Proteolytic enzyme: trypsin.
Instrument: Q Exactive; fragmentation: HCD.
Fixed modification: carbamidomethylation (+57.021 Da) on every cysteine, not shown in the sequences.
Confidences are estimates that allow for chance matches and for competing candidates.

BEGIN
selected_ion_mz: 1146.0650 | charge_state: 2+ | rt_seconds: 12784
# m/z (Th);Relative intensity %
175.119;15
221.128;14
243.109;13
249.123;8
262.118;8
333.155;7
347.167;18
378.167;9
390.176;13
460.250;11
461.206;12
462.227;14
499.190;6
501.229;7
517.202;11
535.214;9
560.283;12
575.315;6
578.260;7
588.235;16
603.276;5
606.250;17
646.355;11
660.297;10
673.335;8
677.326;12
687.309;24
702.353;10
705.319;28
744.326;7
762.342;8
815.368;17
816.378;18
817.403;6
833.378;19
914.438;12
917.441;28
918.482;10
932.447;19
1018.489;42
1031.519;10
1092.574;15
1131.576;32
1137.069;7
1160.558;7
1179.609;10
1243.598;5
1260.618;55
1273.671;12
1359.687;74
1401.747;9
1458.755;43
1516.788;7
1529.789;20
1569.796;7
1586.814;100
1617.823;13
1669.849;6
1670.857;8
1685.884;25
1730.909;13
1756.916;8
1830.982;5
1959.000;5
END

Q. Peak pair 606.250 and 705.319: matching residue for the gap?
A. The residue matching the gap of 99.069 is valine (V), residue mass 99.068.

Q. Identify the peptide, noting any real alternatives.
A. GFGASDAVGAVVELTTNNQLGDR
Match confidence: 99%

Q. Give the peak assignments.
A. y1 at 175.119, NQ internal at 243.109, b3 at 262.118, b4 at 333.155, y3 at 347.167, y4 at 460.250, b6-H2O at 517.202, b6 at 535.214, a7 at 578.260, b7-H2O at 588.235, b7 at 606.250, a8 at 677.326, b8-H2O at 687.309, y6 at 702.353, b8 at 705.319, b9-H2O at 744.326, b9 at 762.342, b10-H2O at 815.368, b10-H2O M+1 at 816.378, b10 at 833.378, b11-H2O at 914.438, y8 at 917.441, b11 at 932.447, y9 at 1018.489, b12 at 1031.519, y10 at 1131.576, p-H2O++ at 1137.069, b13 at 1160.558, y11-NH3 at 1243.598, y11 at 1260.618, y12 at 1359.687, y13 at 1458.755, y14 at 1529.789, y15-NH3 at 1569.796, y15 at 1586.814, y16 at 1685.884, y17 at 1756.916